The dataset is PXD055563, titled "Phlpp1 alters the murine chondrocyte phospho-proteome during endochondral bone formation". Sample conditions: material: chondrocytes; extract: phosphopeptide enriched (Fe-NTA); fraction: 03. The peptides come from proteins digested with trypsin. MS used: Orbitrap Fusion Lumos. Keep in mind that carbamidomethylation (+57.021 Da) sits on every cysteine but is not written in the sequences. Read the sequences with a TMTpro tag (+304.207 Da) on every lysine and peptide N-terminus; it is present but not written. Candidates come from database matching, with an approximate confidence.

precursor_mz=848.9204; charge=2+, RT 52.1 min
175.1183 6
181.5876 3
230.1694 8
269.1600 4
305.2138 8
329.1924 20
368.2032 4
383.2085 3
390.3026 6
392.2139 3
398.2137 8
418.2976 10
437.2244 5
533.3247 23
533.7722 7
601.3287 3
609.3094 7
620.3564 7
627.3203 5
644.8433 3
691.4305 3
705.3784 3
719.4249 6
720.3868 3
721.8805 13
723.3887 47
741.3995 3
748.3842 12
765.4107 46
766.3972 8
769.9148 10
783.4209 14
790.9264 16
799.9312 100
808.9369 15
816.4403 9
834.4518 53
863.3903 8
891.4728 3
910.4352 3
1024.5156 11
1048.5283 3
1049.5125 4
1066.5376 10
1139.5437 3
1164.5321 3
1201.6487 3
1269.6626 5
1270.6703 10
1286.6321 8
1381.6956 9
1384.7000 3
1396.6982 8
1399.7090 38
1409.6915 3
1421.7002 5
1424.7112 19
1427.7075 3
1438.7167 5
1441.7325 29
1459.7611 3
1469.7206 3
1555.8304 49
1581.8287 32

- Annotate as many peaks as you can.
  175.1183 -> y1 +R; 329.1924 -> y3 +PG; 863.3903 -> y8; 418.2976 -> b1 +L; 533.3247 -> b2 +D; 620.3564 -> b3 +S; 719.4249 -> b4 +V; 834.4518 -> b5 +D; 891.4728 -> b6 +G; 1201.6487 -> b9 +PGR; 601.3287 -> b9^2; 398.2137 -> y4-98; 765.4107 -> y8-98; 383.2085 -> y8-98^2; 1066.5376 -> y11-98; 533.7722 -> y11-98^2; 816.4403 -> b5-18; 1270.6703 -> b10-98; 390.3026 -> a1; 691.4305 -> a4; 799.9312 -> precursor-98^2; 368.2032 -> int. GPGR; 305.2138 -> whole tag

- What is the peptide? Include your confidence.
  LDSVDGPGRS[Phospho]PGR
Match confidence: very strong
Alternative assignments: none found

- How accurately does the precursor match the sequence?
  The computed m/z is 848.9206; the error is therefore -0.2 ppm.

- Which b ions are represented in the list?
  b1, b2, b3, b4, b5, b6 and b9.

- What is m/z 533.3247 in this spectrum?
  Peak m/z 533.3247 -> b2: the first 2 residues (LD), charge 1+.